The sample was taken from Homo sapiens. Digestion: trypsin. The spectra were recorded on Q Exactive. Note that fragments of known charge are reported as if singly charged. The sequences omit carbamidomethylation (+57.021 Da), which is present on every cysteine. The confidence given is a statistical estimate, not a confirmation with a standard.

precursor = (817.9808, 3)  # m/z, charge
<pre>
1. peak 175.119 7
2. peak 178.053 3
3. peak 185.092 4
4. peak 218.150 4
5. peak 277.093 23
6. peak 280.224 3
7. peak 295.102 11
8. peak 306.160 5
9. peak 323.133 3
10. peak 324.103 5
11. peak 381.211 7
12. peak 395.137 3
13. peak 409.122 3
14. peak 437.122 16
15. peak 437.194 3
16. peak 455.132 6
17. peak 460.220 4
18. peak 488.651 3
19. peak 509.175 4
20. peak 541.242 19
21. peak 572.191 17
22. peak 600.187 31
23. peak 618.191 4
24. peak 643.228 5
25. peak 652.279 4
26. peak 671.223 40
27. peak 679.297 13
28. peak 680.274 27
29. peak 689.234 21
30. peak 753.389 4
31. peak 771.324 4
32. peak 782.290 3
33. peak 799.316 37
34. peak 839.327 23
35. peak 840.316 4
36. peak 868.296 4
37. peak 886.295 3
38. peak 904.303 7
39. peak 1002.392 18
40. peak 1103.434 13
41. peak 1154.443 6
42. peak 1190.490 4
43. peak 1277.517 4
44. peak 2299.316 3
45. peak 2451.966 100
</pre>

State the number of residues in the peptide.
It contains 21 residues.

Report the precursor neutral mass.
A neutral mass of 2450.921 Da follows from (m/z − 1.00728) × 3.

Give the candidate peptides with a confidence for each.
QHM[+15.9949]DSDSSPSSSSTYCNQMMR
Conf.: 0.98

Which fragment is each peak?
175.119 [y1] | 306.160 [y2] | 437.194 [y3] | 679.297 [y5] | 839.327 [y6] | 886.295 [b8-H2O] | 904.303 [b8] | 1002.392 [y7] | 1103.434 [y8] | 1190.490 [y9] | 1277.517 [y10]

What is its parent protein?
Ribonuclease pancreatic (RNASE1, P07998), residues 39 to 59.

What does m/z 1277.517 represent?
m/z 1277.517 corresponds to y10, i.e. the last 10 residues (SSTYCNQMMR), charge 1+.

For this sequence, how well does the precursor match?
Using the theoretical m/z of 817.9805, one obtains an error of +0.4 ppm.